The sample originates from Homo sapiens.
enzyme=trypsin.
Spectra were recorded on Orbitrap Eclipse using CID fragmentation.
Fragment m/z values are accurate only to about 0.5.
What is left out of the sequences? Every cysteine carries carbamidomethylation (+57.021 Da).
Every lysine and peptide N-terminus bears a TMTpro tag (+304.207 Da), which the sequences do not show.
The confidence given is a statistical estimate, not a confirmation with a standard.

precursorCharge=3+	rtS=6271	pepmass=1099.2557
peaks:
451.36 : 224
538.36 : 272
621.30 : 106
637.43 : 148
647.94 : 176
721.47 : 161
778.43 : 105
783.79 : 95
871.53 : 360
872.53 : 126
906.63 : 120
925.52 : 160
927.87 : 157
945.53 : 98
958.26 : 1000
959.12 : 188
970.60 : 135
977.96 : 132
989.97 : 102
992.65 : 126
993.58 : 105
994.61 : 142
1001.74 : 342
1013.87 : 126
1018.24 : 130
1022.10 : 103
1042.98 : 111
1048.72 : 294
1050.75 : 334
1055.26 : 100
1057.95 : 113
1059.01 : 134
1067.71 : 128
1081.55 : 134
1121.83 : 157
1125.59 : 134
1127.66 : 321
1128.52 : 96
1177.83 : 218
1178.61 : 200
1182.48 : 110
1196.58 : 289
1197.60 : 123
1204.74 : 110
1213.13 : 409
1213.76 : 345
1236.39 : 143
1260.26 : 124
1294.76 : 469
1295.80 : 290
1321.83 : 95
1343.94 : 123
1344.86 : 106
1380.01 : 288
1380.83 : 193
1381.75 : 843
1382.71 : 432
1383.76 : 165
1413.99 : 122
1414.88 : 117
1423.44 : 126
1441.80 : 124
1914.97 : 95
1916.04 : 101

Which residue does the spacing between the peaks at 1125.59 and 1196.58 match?
Spacing 70.99 -> alanine (A), residue mass 71.04.

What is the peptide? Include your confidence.
SGSLEFSIAGQPNDFFPVQVSFVSK, probability 0.99

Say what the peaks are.
y(1) 451.36
y(2) 538.36
y(3) 637.43
y(9) 2+ 647.94
y(10) 2+ 721.47
b(5) 778.43
y(5) 871.53
y(5) isotope 872.53
b(6) 925.52
b(15) 2+ 927.87
y(14) 2+ 958.26
y(6) 970.60
b(16)-H2O 2+ 992.65
b(7)-H2O 994.61
b(16) 2+ 1001.74
y(15) 2+ 1022.10
y(16) 2+ 1050.75
b(8) 1125.59
b(9) 1196.58
b(9) isotope 1197.60
b(20) 2+ 1213.13
y(9) 1294.76
y(9) isotope 1295.80
b(23) 2+ 1380.01
b(11) 1381.75
b(11) isotope 1382.71
b(24) 2+ 1423.44
y(10) 1441.80
y(14) 1914.97
y(14) isotope 1916.04